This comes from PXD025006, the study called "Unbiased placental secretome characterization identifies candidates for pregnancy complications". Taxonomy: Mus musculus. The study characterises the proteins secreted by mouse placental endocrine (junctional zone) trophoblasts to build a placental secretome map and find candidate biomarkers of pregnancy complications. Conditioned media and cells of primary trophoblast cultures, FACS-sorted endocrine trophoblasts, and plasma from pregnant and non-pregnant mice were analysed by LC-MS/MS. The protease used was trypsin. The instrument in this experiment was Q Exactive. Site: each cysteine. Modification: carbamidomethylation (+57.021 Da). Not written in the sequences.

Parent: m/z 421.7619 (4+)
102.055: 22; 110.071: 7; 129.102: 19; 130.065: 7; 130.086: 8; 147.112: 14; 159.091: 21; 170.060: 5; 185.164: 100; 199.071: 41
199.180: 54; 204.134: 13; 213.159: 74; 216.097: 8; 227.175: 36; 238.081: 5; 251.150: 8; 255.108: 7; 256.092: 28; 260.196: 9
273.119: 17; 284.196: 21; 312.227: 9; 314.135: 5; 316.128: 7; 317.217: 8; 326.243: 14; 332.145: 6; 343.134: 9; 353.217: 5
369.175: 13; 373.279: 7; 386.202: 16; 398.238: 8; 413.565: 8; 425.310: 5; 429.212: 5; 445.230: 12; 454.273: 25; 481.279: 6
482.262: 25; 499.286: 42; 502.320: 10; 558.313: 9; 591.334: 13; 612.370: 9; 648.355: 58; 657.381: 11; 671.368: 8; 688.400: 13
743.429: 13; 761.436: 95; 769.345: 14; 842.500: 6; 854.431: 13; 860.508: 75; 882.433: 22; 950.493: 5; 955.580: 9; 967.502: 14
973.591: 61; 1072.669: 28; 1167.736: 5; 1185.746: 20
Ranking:
1) LLGNTIVIVLGHHLGK, 0.99
Modified residues: none; Precursor error: -0.6 ppm; Intensity explained: 73%; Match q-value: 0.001; Protein: Beta-globin (Hbbt1, A8DUM2)
Fragment assignments: 110.071 imm. H, 129.102 y1-H2O, 130.086 y1-NH3, 147.112 y1, 185.164 int. IV-CO, 199.180 a2, 204.134 y2, 213.159 int. IV, 216.097 int. NT, 227.175 b2, 251.150 int. HL, 255.108 int. GNT-H2O, 273.119 int. GNT, 284.196 b3, 312.227 int. VIV, 317.217 y3, 326.243 int. IVI, 332.145 int. GHH, 386.202 int. LGNT, 398.238 b4, 425.310 int. IVIV, 445.230 int. LGHH, 454.273 y4, 481.279 b5-H2O, 482.262 b5-NH3, 499.286 b5, 591.334 y5, 612.370 b6, 648.355 y6, 761.436 y7, 860.508 y8, 973.591 y9, 1072.669 y10, 1185.746 y11